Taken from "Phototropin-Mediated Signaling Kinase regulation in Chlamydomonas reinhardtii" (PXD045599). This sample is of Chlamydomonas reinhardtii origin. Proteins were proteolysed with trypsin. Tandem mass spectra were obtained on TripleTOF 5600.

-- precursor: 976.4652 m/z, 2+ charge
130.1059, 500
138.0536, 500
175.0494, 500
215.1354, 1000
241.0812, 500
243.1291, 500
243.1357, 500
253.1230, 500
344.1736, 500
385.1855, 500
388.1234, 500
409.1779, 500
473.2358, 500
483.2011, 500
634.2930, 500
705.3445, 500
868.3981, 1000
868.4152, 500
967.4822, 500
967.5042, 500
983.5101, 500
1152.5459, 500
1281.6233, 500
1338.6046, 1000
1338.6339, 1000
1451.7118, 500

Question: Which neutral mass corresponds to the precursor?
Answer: Subtract 1.00728 from the m/z and multiply the result by 2: 1950.916 Da.

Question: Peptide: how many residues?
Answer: Its length is 17 residues.

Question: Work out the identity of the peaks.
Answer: 634.2930 [y5], 705.3445 [y6 +A], 868.3981 [y7 +Y], 967.4822 [y8 +V], 1152.5459 [y10 +NA], 1338.6046 [y12 +GE], 1451.7118 [y13 +L], 243.1357 [b2 +IE], 344.1736 [y2-NH3], 483.2011 [b4-H2O], 215.1354 [a2]

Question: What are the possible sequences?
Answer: IEEELGENAVYAGESWR
Reliability: high

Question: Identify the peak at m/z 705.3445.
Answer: You are looking at y6 at m/z 705.3445, which corresponds to the last 6 residues (AGESWR), charge 1+.